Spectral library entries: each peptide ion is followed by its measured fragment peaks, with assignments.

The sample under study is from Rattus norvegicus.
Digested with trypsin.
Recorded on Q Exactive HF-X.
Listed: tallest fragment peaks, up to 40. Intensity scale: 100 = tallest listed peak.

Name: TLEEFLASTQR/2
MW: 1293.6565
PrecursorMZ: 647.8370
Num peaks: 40
201.120 7
213.090 6
215.140 70 b2
231.100 7
235.120 10
241.080 10
243.130 13
259.090 22
261.160 5 internal FL
265.120 7
274.190 8
286.150 8 y2-17
303.180 7 y2
322.150 6
344.180 18 b3
363.180 9
372.180 6 internal LEE
385.260 12
388.150 10 internal EEF-18
404.230 10 y3
406.160 9 internal EEF
455.220 7 b4-18
473.230 13 b4
491.260 50 y4
545.270 5 y5-17
557.380 7
562.290 100 y5
602.280 6 b5-18
672.410 9
675.380 67 y6
738.340 5
800.470 8
822.450 63 y7
933.480 8 y8-18
947.490 5
951.490 50 y8
1004.550 5
1062.520 10 y9-18
1079.530 6
1080.530 84 y9
Probability: 99%

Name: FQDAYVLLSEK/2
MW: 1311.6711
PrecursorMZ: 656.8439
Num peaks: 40
201.120 24
213.160 19 internal VL
217.080 20 internal SE
227.180 16
235.110 13
235.140 14
242.080 31
244.090 32 internal QD
258.140 21 y2-18
259.110 52 b2-17
276.130 58 b2
300.160 14
350.130 71
363.190 83 y3
374.130 14 b3-17
391.160 46 b3
397.170 23
447.260 13 internal AYVL
449.200 65 internal DAYV
458.260 14 y4-18
461.160 18
476.270 52 y4
510.260 22
528.270 28
559.310 22
560.230 21
562.290 26
574.300 23 y10-18^2
574.810 15
589.350 73 y5
638.340 22
688.430 42 y6
737.400 14
807.450 20
851.490 46 y7
866.450 17
878.480 15
922.520 33 y8
1037.550 100 b9
1148.580 23 b10-18
Probability: 99%

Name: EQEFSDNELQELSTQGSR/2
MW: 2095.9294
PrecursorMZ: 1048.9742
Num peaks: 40
212.100 12
214.040 9
240.100 85 b2-18
241.080 14 b2-17
244.090 7 internal NE
258.110 35 b2
262.150 8 y2
319.170 40 y3
341.150 10
346.140 7
352.110 22
369.140 69 b3-18
387.150 29 b3
446.150 9 internal SDNE
447.230 22 y4
516.210 15 b4-18
548.280 39 y5
593.220 7
603.240 8 b5-18
635.310 100 y6
704.250 7
748.390 50 y7
833.300 9 b7-17
859.420 7 y8-18
877.440 58 y8
944.330 7
961.360 22 b8-18
962.350 12 b8-17
987.480 8 y9-18
988.470 15 y9-17
1005.500 66 y9
1118.580 55 y10
1247.620 25 y11
1361.670 28 y12
1476.700 22 y13
1546.700 9 y14-17
1563.720 53 y14
1710.780 25 y15
1839.820 9 y16
1840.820 12 y16+i
Probability: 99%

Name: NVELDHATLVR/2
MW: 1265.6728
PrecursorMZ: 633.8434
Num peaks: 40
200.100 18
211.150 12
212.100 10
214.120 76 b2
217.080 30
246.160 41
343.160 42 b3
348.710 29 y6^2
358.210 54
366.180 10 internal LDH
406.230 15 y7^2
462.770 12 y8^2
488.320 28 y4
518.280 45 y9-18^2
527.290 27 y9^2
559.360 53 y5
561.310 17
563.290 14
576.820 19 y10^2
581.820 30
616.320 17
625.340 13 prec-17^2
679.380 11 y6-17
686.340 16
696.420 100 y6
727.290 38
734.900 10
750.350 15
755.400 52
811.440 69 y7
897.390 22
924.530 65 y8
925.520 16
984.430 16
1035.570 12 y9-18
1041.450 46
1053.570 92 y9
1054.560 40
1055.590 10
1147.620 11
Probability: 99%